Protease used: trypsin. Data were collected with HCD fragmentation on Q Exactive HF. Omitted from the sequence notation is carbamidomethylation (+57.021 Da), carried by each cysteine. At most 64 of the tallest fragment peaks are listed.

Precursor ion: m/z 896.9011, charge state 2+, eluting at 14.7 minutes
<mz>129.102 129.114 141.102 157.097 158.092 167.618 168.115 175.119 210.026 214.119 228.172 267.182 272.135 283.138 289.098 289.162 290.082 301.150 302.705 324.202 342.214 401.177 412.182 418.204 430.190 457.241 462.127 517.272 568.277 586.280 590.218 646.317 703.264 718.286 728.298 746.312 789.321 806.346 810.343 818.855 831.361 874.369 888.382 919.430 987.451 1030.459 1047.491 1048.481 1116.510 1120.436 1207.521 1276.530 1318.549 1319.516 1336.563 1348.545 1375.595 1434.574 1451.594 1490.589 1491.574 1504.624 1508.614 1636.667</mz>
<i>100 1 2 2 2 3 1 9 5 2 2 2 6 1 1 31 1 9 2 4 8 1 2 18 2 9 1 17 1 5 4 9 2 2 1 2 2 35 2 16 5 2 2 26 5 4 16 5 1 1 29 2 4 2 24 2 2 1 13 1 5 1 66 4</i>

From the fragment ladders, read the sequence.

With m/z 896.9011 and charge 2+, the precursor has a neutral mass of 1791.788 Da.

y ions: C-terminus first, starting mass water plus a proton (19.018):
y1 175.119: +156.101 = R
y2 289.162: +114.043 = N
y3 418.204: +129.042 = E
y4 517.272: +99.068 = V
y5 646.317: +129.045 = E
y6 806.346: +160.029 = C(+57.02)
y7 919.430: +113.084 = L/I
y8 1047.491: +128.061 = Q
y9 1207.521: +160.030 = C(+57.02)
y10 1336.563: +129.042 = E
y11 1451.594: +115.031 = D
y12 1508.614: +57.020 = G
Delta (MH+ - last y): 284.18 = a mass that would fit K + R

b ladder, read from the N-terminal end, beginning with a proton (1.007):
b(n) 157.097: +156.090 = a mass that would fit R, or G + V
b(n) 342.214: +185.117 = a mass that would fit G + K
b(n) 457.241: +115.027 = D
b(n) 586.280: +129.039 = E
b(n) 746.312: +160.032 = C(+57.02)
b(n) 874.369: +128.057 = Q
b(n) 987.451: +113.082 = L/I
b(n) 1276.530: +289.079 = a mass that would fit C(+57.02) + E
b(n) 1375.595: +99.065 = V
Beyond the last b ion, up to the whole peptide (MH+, less water): 399.19 = a gap (residues unknown)

Across the two ladders, b 157.097 to the complement of y 1508.614: 128.09 = K

These singly charged ions give only part of the sequence: [156.090]KGDECQLCEVENR. Each L may be isoleucine.

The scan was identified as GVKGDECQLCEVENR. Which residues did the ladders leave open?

GV accounts for the 156.090 gap (calc. 156.090).
Peptide mass: 1791.788 Da (calculated).

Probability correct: 99%
Peak annotations: 129.102 = a2, 129.114 = R immonium, 157.097 = b2, 158.092 = y1-NH3, 175.119 = y1, 228.172 = internal VK, 267.182 = b3-H2O, 272.135 = y2-NH3, 289.098 = internal CQ, 289.162 = y2, 290.082 = internal EC, 301.150 = internal KGD, 324.202 = b4-H2O, 342.214 = b4, 401.177 = y3-NH3, 418.204 = y3, 430.190 = internal KGDE, 457.241 = b5, 462.127 = internal GDEC, 517.272 = y4, 568.277 = b6-H2O, 586.280 = b6, 646.317 = y5, 728.298 = b7-H2O, 746.312 = b7, 789.321 = y6-NH3, 806.346 = y6, 810.343 = y13-NH3++, 818.855 = y13++, 874.369 = b8, 888.382 = precursor-NH3++, 919.430 = y7, 987.451 = b9, 1030.459 = y8-NH3, 1047.491 = y8, 1207.521 = y9, 1276.530 = b11, 1318.549 = y10-H2O, 1336.563 = y10, 1375.595 = b12, 1434.574 = y11-NH3, 1451.594 = y11, 1490.589 = y12-H2O, 1491.574 = y12-NH3, 1508.614 = y12